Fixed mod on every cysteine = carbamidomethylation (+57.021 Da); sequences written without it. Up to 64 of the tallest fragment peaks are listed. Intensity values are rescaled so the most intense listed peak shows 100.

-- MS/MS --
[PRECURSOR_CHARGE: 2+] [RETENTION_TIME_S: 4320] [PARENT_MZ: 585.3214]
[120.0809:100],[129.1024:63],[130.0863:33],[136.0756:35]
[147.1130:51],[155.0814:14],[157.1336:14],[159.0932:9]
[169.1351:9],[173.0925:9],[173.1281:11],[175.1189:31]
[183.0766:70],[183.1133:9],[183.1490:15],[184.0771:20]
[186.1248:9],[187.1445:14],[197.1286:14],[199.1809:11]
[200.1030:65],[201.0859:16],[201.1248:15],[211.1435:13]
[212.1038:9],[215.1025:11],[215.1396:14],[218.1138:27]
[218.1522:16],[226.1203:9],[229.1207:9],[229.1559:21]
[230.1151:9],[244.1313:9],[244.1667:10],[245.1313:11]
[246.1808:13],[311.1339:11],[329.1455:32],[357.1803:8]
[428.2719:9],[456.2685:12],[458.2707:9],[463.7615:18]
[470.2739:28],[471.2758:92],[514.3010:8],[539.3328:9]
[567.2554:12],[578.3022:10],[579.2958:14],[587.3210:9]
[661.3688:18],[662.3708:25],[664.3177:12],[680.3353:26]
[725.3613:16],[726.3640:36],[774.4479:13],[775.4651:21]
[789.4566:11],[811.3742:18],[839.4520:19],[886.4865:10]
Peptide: (carb)-SLHDAIMIVK
Confidence: strong
Monoisotopic mass: 1168.6274 Da | Mass error: +0.7 ppm | Bond coverage: 7 of 9 | Measured neutral mass: 1168.628 Da
Matched peaks:
129.1024,y_1-H2O
147.1130,y_1
130.0863,y_1-NH3
680.3353,b_6
229.1559,y_2-NH3
463.7615,y_8(2+)
811.3742,b_7
246.1808,y_2
567.2554,b_5
789.4566,y_7
226.1203,b_2-H2O
244.1313,b_2

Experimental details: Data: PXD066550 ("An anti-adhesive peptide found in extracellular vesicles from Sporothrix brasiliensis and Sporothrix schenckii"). The material is from Sporothrix sp. Cleaved with trypsin. Mass spectrometer: Orbitrap Exploris 480. Fragmentation method: HCD.